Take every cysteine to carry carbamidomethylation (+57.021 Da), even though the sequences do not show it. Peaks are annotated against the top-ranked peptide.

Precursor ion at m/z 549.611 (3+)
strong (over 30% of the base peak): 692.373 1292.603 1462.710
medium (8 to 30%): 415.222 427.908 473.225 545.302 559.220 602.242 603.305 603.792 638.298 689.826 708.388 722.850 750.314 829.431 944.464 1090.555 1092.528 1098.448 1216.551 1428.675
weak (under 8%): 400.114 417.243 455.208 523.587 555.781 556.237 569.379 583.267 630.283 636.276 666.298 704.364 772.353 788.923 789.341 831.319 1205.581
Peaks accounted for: y6²⁺ (415.222), y3 (417.243), y4 (545.302), y10-NH3²⁺ (638.298), y5 (692.373), y12-H2O²⁺ (722.850), y6 (829.431), y7 (944.464), y9 (1205.581), y10 (1292.603), y12 (1462.710)
Best match: ALGISNFN(+0.98)HFQIER
How sure: likely, 70%
Close rivals: ALGISN(+0.98)FNHFQIER, long shot, 30%
The peaks do not settle the modification site.
Protein match: Aldo-keto reductase family 1 member B7 (Akr1b7, P21300)
Residues: 156-169
Protein's organism: Mus musculus
Precursor neutral mass: 1645.811 Da

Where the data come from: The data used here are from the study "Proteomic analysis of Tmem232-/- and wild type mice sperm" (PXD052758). This one is from Mus musculus. The sample: material: sperm from caudal epididymis; time: 8 weeks old; multiplexed genotypes: Tmem232 knockout and wild type. Protein digestion was performed with trypsin. Instrument of acquisition: timsTOF Pro. Fragments with a clear isotope pattern were recalculated as singly charged ions.